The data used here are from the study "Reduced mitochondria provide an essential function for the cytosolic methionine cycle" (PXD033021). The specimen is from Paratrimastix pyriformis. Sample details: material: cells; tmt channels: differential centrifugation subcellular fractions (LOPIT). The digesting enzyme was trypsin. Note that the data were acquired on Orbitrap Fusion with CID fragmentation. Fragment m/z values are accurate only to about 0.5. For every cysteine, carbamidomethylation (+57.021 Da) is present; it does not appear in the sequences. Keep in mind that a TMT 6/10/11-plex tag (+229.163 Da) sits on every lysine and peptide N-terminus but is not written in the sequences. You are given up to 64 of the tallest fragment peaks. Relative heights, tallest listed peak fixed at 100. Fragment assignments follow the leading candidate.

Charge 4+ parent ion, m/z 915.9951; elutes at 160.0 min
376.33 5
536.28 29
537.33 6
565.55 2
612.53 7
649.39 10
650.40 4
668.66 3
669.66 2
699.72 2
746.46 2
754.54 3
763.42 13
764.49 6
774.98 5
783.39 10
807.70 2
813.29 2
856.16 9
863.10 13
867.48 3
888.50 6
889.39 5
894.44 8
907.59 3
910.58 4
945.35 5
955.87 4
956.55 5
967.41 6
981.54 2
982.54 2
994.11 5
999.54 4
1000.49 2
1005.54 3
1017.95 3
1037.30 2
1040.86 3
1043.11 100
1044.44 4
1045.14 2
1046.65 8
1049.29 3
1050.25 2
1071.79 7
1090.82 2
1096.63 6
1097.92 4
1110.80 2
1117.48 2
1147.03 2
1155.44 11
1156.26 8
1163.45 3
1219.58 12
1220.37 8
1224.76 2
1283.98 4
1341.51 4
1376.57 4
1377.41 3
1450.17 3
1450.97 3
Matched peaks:
376.33 → y1
536.28 → y2
649.39 → y3
763.42 → y4
910.58 → y5
981.54 → y6
1096.63 → y7
1224.76 → y8
1219.58 → y19^2
754.54 → b5
783.39 → b12^2
888.50 → b14^2
1155.44 → b19^2
537.33 → y2+i
650.40 → y3+i
764.49 → y4+i
ID: QILLGIQDLLNNPNLHDPAQQDAFNLCK
How sure: confident, 99%
Other contenders: none in contention
Mods: only the fixed ones; Elemental formula: C156[13C]8H264N42[15N]2O48S; Calculated mass: 3659.9499 Da; Matched intensity: 31%; Cleavages seen: 13 of 27; Protein match: SUMO-conjugating enzyme UBC9-B (PAPYR_1927, A0ABQ8USH7); Protein positions: 110-137; Species: Paratrimastix pyriformis; Observed mass: 3659.951 Da